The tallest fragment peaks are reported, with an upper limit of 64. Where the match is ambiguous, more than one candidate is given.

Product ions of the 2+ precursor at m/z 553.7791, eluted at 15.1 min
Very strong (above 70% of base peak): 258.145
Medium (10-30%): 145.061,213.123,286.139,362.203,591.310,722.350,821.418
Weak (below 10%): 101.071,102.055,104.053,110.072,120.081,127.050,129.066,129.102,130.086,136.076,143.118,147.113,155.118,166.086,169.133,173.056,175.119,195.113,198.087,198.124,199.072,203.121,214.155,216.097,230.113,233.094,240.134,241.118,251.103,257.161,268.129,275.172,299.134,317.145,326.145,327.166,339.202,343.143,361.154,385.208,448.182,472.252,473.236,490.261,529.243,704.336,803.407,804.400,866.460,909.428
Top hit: [+57.0215]-DIVMTQSQK
Estimated probability: 75%
Competing matches: D[+57.0215]IVMTQSQK 15%
These differ only in where the modification sits.
Measured neutral mass: 1105.544 Da
Peak labels for the leading candidate: imm Q (101.071); imm M (104.053); y1-H2O (129.102); y1-NH3 (130.086); a1 (145.061); y1 (147.113); b1 (173.056); int. QS-H2O (198.087); int. QS (216.097); int. TQ (230.113); int. MT (233.094); y2-H2O (257.161); a2 (258.145); b2-H2O (268.129); y2 (275.172); b2 (286.139); int. TQS-H2O (299.134); int. TQS (317.145); int. MTQ-H2O (343.143); int. MTQ (361.154); y3 (362.203); b3 (385.208); y4-H2O (472.252); y4-NH3 (473.236); y4 (490.261); y5 (591.310); y6-H2O (704.336); y6 (722.350); y7-H2O (803.407); y7 (821.418)

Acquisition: Proteolysis: trypsin. Peptides were fragmented with HCD and the spectra were recorded on Q Exactive HF.